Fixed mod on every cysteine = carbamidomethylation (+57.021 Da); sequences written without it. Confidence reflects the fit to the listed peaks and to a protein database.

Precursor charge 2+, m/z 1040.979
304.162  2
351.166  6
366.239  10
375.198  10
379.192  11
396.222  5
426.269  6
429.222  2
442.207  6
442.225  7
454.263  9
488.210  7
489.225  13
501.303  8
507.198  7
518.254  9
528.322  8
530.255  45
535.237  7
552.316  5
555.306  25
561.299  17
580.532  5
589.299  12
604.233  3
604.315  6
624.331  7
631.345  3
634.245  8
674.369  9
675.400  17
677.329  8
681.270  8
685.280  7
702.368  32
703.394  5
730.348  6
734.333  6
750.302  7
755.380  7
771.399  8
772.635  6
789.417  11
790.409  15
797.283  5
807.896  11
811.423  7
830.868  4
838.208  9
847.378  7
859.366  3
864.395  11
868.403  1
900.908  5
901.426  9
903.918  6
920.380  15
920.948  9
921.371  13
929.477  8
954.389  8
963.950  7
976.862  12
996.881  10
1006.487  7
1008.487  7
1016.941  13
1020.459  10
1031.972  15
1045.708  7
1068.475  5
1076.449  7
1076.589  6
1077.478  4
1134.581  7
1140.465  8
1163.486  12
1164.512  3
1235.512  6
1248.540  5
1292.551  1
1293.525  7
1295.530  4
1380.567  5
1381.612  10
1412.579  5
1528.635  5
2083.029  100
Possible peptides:
- LGEAALFSESGVCTEPEER (99%)
Explained intensity: 23%
Bond coverage: 9 of 18
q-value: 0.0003
Neutral mass: 2079.943 Da
Order taken from the database: L1-A5, G11-V12, C13-E15, P16-E17, E18-R19
Fragment assignments:
* 304.162 = y2
* 442.225 = b5
* 530.255 = y4
* 555.306 = b6
* 681.270 = y12-18^2+
* 702.368 = b7
* 771.399 = b8-18
* 789.417 = b8
* 847.378 = y15-17^2+
* 920.380 = y7
* 1031.972 = prec-18^2+
* 1076.449 = y9
* 1163.486 = y10
* 1292.551 = y11

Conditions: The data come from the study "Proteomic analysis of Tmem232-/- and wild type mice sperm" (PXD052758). The sample analysed here came from Mus musculus. Sample details: material: sperm from caudal epididymis; time: 8 weeks old; multiplexed genotypes: Tmem232 knockout and wild type. Proteins were cut into peptides with trypsin. The peptides were measured on timsTOF Pro. The peak lists were processed by MaxQuant, which moves fragments of known charge to their 1+ m/z.